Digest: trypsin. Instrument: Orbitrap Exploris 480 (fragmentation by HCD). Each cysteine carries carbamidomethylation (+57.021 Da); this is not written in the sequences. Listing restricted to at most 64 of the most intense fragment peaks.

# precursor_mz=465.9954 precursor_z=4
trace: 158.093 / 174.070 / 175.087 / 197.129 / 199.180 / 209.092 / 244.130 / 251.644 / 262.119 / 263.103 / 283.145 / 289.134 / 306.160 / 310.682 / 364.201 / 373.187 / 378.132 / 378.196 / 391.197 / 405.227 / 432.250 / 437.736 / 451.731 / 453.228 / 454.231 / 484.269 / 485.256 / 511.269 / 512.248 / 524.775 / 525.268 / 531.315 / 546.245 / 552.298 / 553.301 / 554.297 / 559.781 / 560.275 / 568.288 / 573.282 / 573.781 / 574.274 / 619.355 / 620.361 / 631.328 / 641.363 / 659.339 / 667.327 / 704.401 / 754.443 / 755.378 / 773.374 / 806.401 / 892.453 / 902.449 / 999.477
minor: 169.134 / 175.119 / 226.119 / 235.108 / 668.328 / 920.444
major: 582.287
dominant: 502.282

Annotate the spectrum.
158.093 (y1-NH3+); 169.134 (int PV-CO); 175.119 (y1+); 197.129 (int PV); 226.119 (b2-H2O+); 244.130 (b2+); 251.644 (y4++); 262.119 (int FN); 289.134 (y2-NH3+); 306.160 (y2+); 373.187 (b3-H2O+); 378.196 (b7++); 391.197 (b3+); 405.227 (y3+); 451.731 (b8++); 484.269 (y4-H2O+); 485.256 (y4-NH3+); 502.282 (y4+); 525.268 (b9++); 546.245 (int HFFN); 573.282 (b10-H2O++); 582.287 (b10++); 755.378 (b7+); 902.449 (b8+)

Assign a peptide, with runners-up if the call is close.
DKFGGLHFFNPVPVMR
Estimated confidence: 99%
Not ruled out: none
Apparently also in the isolation window: DFDVFMR (2+), giving 263.103 (b2+); 378.132 (b3+); 453.228 (y3+); 552.298 (y4+); 667.327 (y5+)